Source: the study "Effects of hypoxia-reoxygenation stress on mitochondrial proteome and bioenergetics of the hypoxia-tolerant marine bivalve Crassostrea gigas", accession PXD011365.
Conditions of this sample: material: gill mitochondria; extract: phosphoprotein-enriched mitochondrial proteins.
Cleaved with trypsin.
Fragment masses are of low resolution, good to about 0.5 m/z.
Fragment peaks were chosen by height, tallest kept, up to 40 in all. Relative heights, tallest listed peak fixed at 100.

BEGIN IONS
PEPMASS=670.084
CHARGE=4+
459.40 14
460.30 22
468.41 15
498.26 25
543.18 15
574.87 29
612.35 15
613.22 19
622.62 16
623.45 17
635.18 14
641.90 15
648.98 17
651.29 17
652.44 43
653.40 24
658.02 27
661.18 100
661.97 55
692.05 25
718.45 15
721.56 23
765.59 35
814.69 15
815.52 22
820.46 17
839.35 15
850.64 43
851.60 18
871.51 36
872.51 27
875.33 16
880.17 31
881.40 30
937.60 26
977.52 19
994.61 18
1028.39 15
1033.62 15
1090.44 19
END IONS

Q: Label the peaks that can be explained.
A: 498.26 (y4); 612.35 (y5 +N); 692.05 (y12++); 765.59 (y13++ +F); 880.17 (y16++ +GGD); 937.60 (y17++ +D); 994.61 (y18++ +N); 850.64 (y22+++); 543.18 (b4); 460.30 (b7++ +FND); 574.87 (b10++ +GGD); 1090.44 (b19++); 1033.62 (b18++ or b9)

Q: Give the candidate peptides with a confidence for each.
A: KYNHFNDGGDFGLREDSINPLLR (confidence 99%)

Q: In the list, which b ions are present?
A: b4, b7, b10 and b19.

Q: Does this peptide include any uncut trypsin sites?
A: The missed-cleavage count is 2, with no cut after K1 and R14.